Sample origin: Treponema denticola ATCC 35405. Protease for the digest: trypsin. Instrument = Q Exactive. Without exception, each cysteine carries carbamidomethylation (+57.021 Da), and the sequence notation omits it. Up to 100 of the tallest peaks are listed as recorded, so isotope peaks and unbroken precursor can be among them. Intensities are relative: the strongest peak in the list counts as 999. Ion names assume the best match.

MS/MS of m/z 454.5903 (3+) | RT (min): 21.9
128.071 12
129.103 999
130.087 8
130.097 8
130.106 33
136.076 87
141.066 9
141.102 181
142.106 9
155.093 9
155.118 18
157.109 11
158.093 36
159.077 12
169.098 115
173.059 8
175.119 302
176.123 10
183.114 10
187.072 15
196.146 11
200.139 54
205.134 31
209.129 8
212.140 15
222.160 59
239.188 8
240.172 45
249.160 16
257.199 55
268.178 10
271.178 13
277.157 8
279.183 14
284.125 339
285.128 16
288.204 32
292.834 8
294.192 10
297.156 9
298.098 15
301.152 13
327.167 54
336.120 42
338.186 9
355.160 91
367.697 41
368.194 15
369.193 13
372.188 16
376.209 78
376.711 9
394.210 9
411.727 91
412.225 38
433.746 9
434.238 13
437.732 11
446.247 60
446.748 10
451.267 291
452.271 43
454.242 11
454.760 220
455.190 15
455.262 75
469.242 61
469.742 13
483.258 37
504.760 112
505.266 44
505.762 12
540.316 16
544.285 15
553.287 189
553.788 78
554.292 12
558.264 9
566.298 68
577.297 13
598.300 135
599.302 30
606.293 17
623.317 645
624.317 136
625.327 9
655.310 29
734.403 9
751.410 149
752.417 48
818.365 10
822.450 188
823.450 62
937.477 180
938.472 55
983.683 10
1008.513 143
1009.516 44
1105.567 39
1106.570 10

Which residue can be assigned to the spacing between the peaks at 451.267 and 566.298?
Taking the difference yields 115.031, in agreement with aspartate (D), residue mass 115.027.

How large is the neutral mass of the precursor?
Multiplying (m/z − 1.00728) by 3 gives a neutral mass of 1360.749 Da.

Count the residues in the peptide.
The peptide is 12 residues long.

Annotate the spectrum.
129.103 b2++; 136.076 Imm-Y; 141.102 int. PA-CO; 142.106 int. PA-CO M+1; 157.109 y1-H2O; 158.093 y1-NH3; 159.077 int. AD-CO; 169.098 int. PA; 175.119 y1; 176.123 y1 M+1; 187.072 int. AD; 200.139 int. AK; 239.188 b2-H2O; 240.172 b2-NH3; 249.160 int. YI-CO; 257.199 b2; 271.178 y2-NH3; 277.157 int. YI; 284.125 int. PAD; 285.128 int. PAD M+1; 288.204 y2; 301.152 int. KGD; 336.120 int. GDY; 355.160 int. PADA; 367.697 y6-NH3++; 369.193 y10+++; 372.188 int. DAKG; 376.209 y6++; 376.711 y6++ M+1; 411.727 y7++; 412.225 y7++ M+1; 434.238 y3-NH3; 451.267 y3; 452.271 y3 M+1; 469.242 y8++; 469.742 y8++ M+1; 483.258 int. PADAK; 504.760 y9++; 505.266 y9++ M+1; 505.762 y9++ M+2; 540.316 b5; 544.285 y10-H2O++; 553.287 y10++; 553.788 y10++ M+1; 554.292 y10++ M+2; 566.298 y4; 606.293 y5-NH3; 623.317 y5; 624.317 y5 M+1; 751.410 y6; 752.417 y6 M+1; 822.450 y7; 823.450 y7 M+1; 937.477 y8; 938.472 y8 M+1; 1008.513 y9; 1009.516 y9 M+1; 1105.567 y10; 1106.570 y10 M+1

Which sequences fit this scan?
KKPADAKGDYIR (0.99)